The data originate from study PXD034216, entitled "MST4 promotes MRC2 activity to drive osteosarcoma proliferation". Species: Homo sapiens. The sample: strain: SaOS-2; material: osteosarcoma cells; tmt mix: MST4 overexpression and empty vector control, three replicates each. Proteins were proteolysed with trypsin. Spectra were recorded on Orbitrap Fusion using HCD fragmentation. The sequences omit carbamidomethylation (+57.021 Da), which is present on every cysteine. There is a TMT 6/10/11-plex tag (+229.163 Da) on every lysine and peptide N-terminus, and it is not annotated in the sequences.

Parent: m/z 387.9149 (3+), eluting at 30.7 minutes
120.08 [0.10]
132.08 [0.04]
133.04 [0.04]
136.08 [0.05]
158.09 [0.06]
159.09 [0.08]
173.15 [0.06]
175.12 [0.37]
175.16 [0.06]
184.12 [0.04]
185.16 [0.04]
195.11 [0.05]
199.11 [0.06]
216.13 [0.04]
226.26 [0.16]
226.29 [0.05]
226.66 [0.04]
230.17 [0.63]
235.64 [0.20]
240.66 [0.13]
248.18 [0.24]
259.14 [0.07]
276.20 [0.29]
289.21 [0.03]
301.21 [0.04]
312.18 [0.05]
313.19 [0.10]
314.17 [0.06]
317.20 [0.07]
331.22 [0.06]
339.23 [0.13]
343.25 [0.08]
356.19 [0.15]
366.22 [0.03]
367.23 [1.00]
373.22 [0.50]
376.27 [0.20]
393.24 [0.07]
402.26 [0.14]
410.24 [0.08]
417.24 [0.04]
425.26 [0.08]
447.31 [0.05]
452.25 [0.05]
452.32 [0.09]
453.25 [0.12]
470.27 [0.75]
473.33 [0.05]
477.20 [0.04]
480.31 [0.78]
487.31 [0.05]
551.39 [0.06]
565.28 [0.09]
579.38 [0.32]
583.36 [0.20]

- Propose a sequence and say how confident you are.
  #1 HLVLPPTR (high)

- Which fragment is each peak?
  y1-NH3+ (158.09), y1+ (175.12), b1++ (184.12), int. PP (195.11), int. PT (199.11), tag ion (230.17), y4++ (235.64), b2++ (240.66), y2-NH3+ (259.14), a1+ (339.23), y3-NH3+ (356.19), b1+ (367.23), y3+ (373.22), a2+ (452.32), y4-NH3+ (453.25), y4+ (470.27), b2+ (480.31), a3+ (551.39), b3+ (579.38), y5+ (583.36)

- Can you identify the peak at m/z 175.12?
  That peak, m/z 175.12, is y1+: the last residue (R), charge 1+.

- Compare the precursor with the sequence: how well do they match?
  m/z calculated: 387.9150. Resulting error: -0.3 ppm.

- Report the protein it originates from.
  5'(3')-deoxyribonucleotidase, cytosolic type (NT5C, Q8TCD5), residues 170 to 177.

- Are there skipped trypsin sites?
  No.